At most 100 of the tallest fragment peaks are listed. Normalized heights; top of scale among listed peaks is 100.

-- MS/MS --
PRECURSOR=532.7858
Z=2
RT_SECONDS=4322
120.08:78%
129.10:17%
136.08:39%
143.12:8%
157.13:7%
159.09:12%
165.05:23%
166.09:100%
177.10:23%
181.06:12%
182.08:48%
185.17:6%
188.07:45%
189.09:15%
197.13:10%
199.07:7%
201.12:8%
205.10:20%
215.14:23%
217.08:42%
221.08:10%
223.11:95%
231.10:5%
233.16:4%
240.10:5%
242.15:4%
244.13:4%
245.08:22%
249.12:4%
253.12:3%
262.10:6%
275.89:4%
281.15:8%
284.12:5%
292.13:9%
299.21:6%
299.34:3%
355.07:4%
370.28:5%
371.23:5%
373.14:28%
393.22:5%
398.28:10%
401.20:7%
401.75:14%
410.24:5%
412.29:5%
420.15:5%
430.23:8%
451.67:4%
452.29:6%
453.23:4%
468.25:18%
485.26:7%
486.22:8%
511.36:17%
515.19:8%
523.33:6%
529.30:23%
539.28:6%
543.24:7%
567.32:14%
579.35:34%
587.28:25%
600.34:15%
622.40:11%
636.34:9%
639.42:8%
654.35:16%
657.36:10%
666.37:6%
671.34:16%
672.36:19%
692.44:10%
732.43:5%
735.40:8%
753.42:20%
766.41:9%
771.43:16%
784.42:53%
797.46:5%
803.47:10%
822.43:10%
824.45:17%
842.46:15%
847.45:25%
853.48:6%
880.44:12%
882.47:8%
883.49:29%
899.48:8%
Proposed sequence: DEQLGKLVY
Match probability: 99%
Modifications: none
Elemental formula: C48H77N11O16
Explained intensity: 27%
Cleavages seen: 7 of 8
Organism: Homo sapiens
Peak assignments:
136.08  Imm-Y
182.08  y1+
217.08  a2+
245.08  b2+
281.15  y2+
299.21  LGK internal
373.14  b3+
398.28  GKLV internal
412.29  LGKL internal
486.22  b4+
543.24  b5+
579.35  y5+
671.34  b6+
692.44  y6+
766.41  b7-H2O+
784.42  b7+
803.47  y7-NH3+
883.49  b8+

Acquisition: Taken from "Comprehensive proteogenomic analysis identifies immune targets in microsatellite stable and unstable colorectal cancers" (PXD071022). Taxon: Homo sapiens. Experimental condition: material: primary tumor tissue (large intestine); clinical group: colorectal adenocarcinoma; extract: HLA class I peptides (W6/32 immunoprecipitation). Measurement was carried out with no protease digestion. Instrument | Orbitrap Ascend.